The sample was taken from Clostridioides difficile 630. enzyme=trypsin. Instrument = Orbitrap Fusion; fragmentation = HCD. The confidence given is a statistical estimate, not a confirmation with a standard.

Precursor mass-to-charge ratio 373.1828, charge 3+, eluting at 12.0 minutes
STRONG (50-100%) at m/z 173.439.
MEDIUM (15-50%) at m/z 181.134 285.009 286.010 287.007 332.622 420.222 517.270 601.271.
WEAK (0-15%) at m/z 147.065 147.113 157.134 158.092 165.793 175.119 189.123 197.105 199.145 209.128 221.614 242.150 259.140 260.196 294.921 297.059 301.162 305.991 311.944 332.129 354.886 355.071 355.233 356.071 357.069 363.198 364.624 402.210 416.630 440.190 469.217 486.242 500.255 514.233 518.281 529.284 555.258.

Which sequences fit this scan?
SGRQGDPGTSR
Confidence: 99%
Other possibilities: none in contention

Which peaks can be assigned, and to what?
y(1)-NH3 at 158.092, y(1) at 175.119, y(5)^2+ at 259.140, b(3) at 301.162, y(3) at 363.198, y(4)-H2O at 402.210, y(4) at 420.222, b(5)-NH3 at 469.217, b(5) at 486.242, y(5) at 517.270, b(6) at 601.271

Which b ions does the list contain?
b3, b5 and b6.

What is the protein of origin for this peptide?
Protein translocase subunit SecA 2 (secA2, Q183M9), residues 532 to 542.

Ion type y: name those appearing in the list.
y1, y3, y4 and y5.

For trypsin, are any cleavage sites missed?
Count: 1. Location: after R3.